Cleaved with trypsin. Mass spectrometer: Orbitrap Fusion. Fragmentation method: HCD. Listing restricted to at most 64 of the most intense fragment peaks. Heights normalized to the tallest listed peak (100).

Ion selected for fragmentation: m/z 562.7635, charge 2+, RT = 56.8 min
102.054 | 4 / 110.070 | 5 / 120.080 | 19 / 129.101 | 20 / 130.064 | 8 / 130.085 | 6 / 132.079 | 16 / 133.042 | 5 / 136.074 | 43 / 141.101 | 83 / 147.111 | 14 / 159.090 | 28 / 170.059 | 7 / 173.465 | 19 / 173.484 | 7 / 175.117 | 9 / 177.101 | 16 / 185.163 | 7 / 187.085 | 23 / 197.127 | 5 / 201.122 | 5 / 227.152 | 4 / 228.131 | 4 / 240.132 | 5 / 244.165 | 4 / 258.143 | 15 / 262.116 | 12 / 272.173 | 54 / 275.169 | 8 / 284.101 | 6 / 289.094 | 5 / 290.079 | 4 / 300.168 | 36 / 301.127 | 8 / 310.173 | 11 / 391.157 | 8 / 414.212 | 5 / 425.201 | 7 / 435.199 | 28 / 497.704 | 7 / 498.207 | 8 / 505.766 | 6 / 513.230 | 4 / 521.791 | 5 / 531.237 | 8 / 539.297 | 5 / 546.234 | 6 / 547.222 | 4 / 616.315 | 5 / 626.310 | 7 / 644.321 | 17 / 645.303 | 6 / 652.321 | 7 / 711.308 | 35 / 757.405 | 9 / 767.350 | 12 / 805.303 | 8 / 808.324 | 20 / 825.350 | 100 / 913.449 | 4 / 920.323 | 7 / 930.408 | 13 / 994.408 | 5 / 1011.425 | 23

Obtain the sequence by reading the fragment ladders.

The precursor sits at m/z 562.7635 with charge 2+, so the neutral mass is 1123.512 Da.

In the y series, reading runs from the C-terminus and begins at water plus a proton (19.018):
y1 147.111: +128.093 = K
y2 275.169: +128.058 = Q
y3 435.199: +160.030 = C(+57.02)
y5 711.308: +276.109 = a gap consistent with E + F
y6 825.350: +114.042 = N
y7 1011.425: +186.075 = W
From the final y ion to the full peptide (MH+): 113.09 = L/I

b series, read from the N-terminus, beginning at a proton (1.007):
b2 300.168: +299.161 = a gap consistent with L/I + W
b3 414.212: +114.044 = N

Putting the steps together: LWN[gap 276.109]C(cam)QK. This is not a full sequence. L stands for leucine or isoleucine, which have the same mass.

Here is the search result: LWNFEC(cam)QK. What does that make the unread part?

276.109: FE, 276.111 by calculation
Its calculated mass is 1123.512 Da, and the precursor gives 1123.512.

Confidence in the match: high
Peaks accounted for: 102.054 = E immonium, 120.080 = F immonium, 129.101 = y1-H2O, 130.085 = y1-NH3, 133.042 = C(cam) immonium, 147.111 = y1, 159.090 = W immonium, 258.143 = y2-NH3, 262.116 = int NF, 272.173 = a2, 275.169 = y2, 289.094 = int C(cam)Q, 290.079 = int EC(cam), 300.168 = b2, 301.127 = int WN, 391.157 = int NFE, 414.212 = b3, 435.199 = y3, 497.704 = y7-NH3²⁺, 546.234 = y4-H2O, 711.308 = y5, 808.324 = y6-NH3, 825.350 = y6, 994.408 = y7-NH3, 1011.425 = y7
Probably co-isolated: KEDGTLLYDNIDYK (3+, m/z 562.94): 310.173 = y2, 425.201 = y3, 531.237 = b5, 644.321 = b6, 652.321 = y5, 757.405 = b7, 767.350 = y6, 930.408 = y7